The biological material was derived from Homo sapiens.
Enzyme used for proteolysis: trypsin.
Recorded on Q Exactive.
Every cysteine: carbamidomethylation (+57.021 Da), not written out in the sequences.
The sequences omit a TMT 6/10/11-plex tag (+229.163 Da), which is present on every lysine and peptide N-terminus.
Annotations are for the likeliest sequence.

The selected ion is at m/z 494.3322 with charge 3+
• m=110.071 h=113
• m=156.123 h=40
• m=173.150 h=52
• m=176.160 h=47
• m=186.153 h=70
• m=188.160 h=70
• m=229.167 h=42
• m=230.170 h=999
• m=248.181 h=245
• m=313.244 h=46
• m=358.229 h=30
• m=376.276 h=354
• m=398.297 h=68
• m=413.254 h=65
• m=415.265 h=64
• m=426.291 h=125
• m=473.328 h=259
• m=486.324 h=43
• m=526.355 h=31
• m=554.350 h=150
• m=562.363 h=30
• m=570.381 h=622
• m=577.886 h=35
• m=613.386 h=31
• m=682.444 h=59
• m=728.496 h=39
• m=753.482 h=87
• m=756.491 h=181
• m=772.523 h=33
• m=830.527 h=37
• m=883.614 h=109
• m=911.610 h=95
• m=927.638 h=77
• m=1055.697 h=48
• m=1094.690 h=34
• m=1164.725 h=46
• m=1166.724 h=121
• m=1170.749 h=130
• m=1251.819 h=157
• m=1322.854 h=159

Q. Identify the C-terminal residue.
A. Lysine (K).

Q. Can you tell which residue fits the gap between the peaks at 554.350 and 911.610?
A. Measured gap 357.260 versus residue mass 357.258: a match to lysine (K) with a TMT 6/10/11-plex tag.

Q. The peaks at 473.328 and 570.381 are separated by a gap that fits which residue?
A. That is a gap of 97.053, so it matches proline (P) (residue mass 97.053).

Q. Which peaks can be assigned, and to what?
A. 230.170 (tag ion), 376.276 (y1), 398.297 (a2), 426.291 (b2), 473.328 (y2), 526.355 (a3), 554.350 (b3), 570.381 (y3), 577.886 (y6^2+), 682.444 (int. VQKP), 883.614 (a4), 911.610 (b4), 927.638 (y4), 1055.697 (y5)

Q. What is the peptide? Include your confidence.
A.
* PVQKPPK (prob. 0.99)

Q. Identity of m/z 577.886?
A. The peak at m/z 577.886 comes from y6^2+, that is, the last 6 residues (VQKPPK), charge 2+.

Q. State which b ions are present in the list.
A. b2, b3 and b4.

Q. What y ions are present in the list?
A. y1, y2, y3, y4, y5 and y6.